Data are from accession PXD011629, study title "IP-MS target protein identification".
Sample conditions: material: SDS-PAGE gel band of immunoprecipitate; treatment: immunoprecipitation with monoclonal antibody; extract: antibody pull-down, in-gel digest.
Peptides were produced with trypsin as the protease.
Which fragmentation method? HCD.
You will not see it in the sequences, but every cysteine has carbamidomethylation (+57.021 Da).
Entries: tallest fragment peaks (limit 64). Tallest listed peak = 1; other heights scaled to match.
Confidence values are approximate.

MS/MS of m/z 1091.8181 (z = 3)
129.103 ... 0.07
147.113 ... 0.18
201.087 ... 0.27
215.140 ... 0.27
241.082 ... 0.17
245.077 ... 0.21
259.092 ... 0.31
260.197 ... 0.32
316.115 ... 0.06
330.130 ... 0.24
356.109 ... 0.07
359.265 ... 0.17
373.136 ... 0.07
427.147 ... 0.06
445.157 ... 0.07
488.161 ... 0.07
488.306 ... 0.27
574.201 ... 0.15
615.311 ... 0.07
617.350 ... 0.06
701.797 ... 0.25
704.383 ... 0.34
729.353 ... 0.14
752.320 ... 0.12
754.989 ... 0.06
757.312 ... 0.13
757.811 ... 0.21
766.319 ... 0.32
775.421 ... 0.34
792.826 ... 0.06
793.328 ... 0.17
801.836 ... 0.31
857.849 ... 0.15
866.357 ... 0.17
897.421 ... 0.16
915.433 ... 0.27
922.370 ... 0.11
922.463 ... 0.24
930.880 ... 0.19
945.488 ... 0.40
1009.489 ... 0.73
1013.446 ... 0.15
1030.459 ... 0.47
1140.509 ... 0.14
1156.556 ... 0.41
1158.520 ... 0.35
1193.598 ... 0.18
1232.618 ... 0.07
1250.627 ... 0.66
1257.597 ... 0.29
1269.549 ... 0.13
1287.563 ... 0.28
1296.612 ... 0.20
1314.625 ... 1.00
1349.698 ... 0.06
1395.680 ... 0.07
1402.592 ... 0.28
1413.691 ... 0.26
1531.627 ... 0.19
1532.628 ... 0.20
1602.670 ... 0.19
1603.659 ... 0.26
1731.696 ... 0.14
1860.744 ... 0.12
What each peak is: 147.11 is y1, 260.20 is y2, 359.27 is y3, 488.31 is y4, 617.35 is y5, 704.38 is y6, 775.42 is y7, 922.46 is y8, 1009.49 is y9, 1156.56 is y10, 1257.60 is y11, 1314.63 is y12, 1413.69 is y13, 615.31 is b5, 729.35 is b6, 915.43 is b7, 1030.46 is b8, 1158.52 is b9, 1287.56 is b10, 1402.59 is b11, 701.80 is b11++, 1531.63 is b12, 766.32 is b12++, 1602.67 is b13, 801.84 is b13++, 1731.70 is b14, 866.36 is b14++, 1860.74 is b15, 930.88 is b15++, 129.10 is y1-H2O, 945.49 is y9-CH4SO, 1193.60 is y11-CH4SO, 1250.63 is y12-CH4SO, 1296.61 is y12-H2O, 1349.70 is y13-CH4SO, 1395.68 is y13-H2O, 897.42 is b7-H2O, 1140.51 is b9-H2O, 1269.55 is b10-H2O, 757.31 is b12-H2O++, 757.81 is b12-NH3++, 792.83 is b13-H2O++, 793.33 is b13-NH3++, 857.85 is b14-NH3++, 922.37 is b15-NH3++, 215.14 is a2, 201.09 is int. EA, 241.08 is int. EE-H2O, 245.08 is int. ED, 259.09 is int. EE, 316.12 is int. DEA, 330.13 is int. EAE, 373.14 is int. DQE, 445.16 is int. EDEA, 488.16 is int. DQED, 1532.63 is b12 isotope, 1603.66 is b13 isotope
Match: ELTDRNWDQEDEAEEVGTFSM(ox)ASEEVLK (confidence 0.99)
Chemical formula: C137H209N35O56S
Matched intensity: 95%
Cleavages seen: 23 of 27
From protein: Nuclear pore complex protein Nup50 (NUP50, Q9UKX7)
Taxon: Homo sapiens
Neutral mass: 3272.432 Da
Residues the ladder does not order: E1-R5